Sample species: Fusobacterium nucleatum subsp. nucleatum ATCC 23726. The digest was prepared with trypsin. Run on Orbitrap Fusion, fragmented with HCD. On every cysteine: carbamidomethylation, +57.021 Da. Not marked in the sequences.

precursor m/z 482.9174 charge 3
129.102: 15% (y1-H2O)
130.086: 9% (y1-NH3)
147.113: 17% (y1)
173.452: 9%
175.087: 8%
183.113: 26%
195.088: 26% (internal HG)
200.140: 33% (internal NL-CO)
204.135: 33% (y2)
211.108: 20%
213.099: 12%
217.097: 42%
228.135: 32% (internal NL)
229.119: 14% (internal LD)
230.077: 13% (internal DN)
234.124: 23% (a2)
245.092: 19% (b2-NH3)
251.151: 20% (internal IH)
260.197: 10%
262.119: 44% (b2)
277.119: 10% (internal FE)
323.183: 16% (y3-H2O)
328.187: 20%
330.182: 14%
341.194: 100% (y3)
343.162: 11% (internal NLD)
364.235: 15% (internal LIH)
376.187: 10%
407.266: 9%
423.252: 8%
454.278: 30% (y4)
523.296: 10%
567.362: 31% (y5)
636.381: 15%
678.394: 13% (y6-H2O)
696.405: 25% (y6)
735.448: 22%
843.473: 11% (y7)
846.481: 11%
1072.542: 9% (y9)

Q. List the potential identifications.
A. FNLDNFELIHGK (99%)

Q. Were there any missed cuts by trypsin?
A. It has none.

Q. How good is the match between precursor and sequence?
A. The calculated m/z is 482.9174, so the error is 0.0 ppm.

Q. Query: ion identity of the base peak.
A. You are looking at y3 at m/z 341.194, which corresponds to the last 3 residues (HGK), charge 1+.